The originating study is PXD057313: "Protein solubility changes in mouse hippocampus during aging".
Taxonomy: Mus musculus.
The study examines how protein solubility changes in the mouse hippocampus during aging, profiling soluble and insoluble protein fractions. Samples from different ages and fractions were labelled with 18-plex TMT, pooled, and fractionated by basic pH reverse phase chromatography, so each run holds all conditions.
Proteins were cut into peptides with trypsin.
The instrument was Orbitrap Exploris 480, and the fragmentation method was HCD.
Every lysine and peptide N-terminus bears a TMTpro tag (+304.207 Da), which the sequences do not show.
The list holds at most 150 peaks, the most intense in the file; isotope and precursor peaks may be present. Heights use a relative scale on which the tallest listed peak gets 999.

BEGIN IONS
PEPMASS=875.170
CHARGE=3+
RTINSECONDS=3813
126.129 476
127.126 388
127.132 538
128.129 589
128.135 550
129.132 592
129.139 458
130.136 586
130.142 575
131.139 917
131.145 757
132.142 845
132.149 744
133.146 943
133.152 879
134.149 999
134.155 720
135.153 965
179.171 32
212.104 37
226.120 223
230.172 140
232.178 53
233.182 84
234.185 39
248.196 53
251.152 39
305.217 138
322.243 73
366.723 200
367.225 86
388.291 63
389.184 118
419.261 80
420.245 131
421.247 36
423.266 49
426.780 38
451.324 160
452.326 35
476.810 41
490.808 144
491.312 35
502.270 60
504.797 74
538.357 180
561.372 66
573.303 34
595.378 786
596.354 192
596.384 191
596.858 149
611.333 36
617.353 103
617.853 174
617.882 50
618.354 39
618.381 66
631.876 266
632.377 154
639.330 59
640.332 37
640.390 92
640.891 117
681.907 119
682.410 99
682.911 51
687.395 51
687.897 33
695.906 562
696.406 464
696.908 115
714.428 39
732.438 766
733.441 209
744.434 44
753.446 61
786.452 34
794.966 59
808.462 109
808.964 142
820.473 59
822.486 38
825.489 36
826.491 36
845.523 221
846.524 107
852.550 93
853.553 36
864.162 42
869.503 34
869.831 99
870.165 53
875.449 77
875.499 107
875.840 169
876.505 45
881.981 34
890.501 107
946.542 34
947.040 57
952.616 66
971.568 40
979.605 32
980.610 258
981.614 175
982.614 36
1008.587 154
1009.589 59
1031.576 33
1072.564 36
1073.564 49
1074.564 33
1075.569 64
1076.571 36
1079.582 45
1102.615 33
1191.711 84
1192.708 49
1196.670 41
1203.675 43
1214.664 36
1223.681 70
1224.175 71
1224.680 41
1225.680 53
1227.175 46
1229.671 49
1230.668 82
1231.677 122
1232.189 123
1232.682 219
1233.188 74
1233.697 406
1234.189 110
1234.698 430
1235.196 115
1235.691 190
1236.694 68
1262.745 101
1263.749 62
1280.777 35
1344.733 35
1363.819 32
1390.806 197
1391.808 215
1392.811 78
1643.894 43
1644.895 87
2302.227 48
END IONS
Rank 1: DKQPNAQPQYLHGSK, 0.99
PTMs: only the fixed ones; Explained intensity: 84%; Backbone bonds with an ion: 13 of 14; Protein: Cytoplasmic FMR1-interacting protein 1 (Cyfip1, Q7TMB8); Species: Mus musculus; Neutral mass: 2622.488 Da
Annotated peaks:
reporter	134.149
reporter	135.153
reporter	133.146
reporter	131.139
reporter	133.152
reporter	132.142
y3	595.378
y4	732.438
reporter	131.145
reporter	132.149
reporter	134.155
reporter	129.132
reporter	128.129
reporter	130.136
reporter	130.142
b7++	695.906
reporter	128.135
reporter	127.132
reporter	126.129
b7++ iso1	696.406
reporter	129.139
y8 iso1	1234.698
y8	1233.697
reporter	127.126
b6++	631.876
b3	980.610
internal QP	226.120
y5	845.523
b7 iso1	1391.808
y4 iso1	733.441
y4++	366.723
b7	1390.806
b5++	596.354
y3 iso1	596.384
y8 iso2	1235.691
y2	538.357
b3 iso1	981.614
y1	451.324
b6++ iso1	632.377
y6	1008.587
b5++ iso1	596.858
b3++	490.808
b9++ iso1	808.964
intact tag	305.217
b1	420.245
internal PQY	389.184
b7++ iso2	696.908
b9++	808.462
y5 iso1	846.524
y8++	617.353
b6	1262.745
parent-NH3+++ iso1	869.831
b2	852.550
y4++ iso1	367.225
b5	1191.711
b7 iso2	1392.811
y6++	504.797
y8 iso3	1236.694
internal KQ	561.372
a3	952.616
b6 iso1	1263.749
internal PQYL	502.270
internal PQYLH	639.330
y6 iso1	1009.589
b11++ iso1	947.040
parent-NH3+++ iso2	870.165
b7-NH3++	687.395
b5 iso1	1192.708
y5++	423.266
b8++	744.434
y12	1643.894
internal LH	251.152
y4-H2O	714.428
b2++	426.780
internal PN	212.104
internal PQYLH iso1	640.332
b2 iso1	853.553
b1 iso1	421.247
b3 iso2	982.614
y1 iso1	452.326
b3++ iso1	491.312
y9-NH3	1344.733
b11++	946.542
parent-NH3+++	869.503
b7-NH3++ iso1	687.897